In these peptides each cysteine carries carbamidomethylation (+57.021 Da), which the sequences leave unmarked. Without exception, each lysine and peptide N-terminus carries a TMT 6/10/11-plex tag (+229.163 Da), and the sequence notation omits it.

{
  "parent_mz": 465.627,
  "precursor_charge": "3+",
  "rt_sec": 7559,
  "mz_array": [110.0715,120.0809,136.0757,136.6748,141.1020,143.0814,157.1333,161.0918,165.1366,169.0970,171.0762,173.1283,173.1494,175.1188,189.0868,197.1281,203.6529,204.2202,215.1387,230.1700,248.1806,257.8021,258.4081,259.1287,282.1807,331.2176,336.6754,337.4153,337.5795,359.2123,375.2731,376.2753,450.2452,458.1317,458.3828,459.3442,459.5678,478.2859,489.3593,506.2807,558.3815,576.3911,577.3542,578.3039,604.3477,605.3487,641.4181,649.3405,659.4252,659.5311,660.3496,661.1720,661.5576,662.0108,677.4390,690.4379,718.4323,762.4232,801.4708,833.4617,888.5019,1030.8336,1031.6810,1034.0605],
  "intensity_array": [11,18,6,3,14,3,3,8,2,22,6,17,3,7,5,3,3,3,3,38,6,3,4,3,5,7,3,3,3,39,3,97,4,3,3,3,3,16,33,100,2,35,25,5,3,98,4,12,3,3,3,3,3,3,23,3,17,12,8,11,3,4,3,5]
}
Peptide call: EFVITSLK (confidence 0.99)
PTMs: only the fixed ones; Monoisotopic mass: 1393.8586 Da; Share of listed intensity explained: 73%; Observed mass: 1393.859 Da; Order not shown by the fragments: none
Explained peaks: b2 at 506.28; b3 at 605.35; y1 at 376.28; b1 at 359.21; tag ion at 230.17; y3 at 576.39; y2 at 489.36; a3 at 577.35; y4 at 677.44; F immonium at 120.08; b4 at 718.43; a2 at 478.29; int TS-CO at 161.09; b5-H2O at 801.47; a1 at 331.22; int TS-H2O at 171.08; int TS at 189.09; int IT-H2O at 197.13; y4-H2O at 659.43; a4 at 690.44; b6-H2O at 888.50; int IT at 215.14; y3-H2O at 558.38

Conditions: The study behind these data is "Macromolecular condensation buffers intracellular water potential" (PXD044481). The material is from Mus musculus. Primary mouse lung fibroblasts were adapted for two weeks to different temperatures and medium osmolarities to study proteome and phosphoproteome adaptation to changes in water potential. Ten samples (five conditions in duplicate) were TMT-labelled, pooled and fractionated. Experimental condition: material: primary lung fibroblasts; tmt channels: control, hypoosmotic, hyperosmotic, low temperature, high temperature (duplicates) mixed in one run. Proteins were proteolysed with trypsin. MS2 spectra: HCD, acquired on Q Exactive.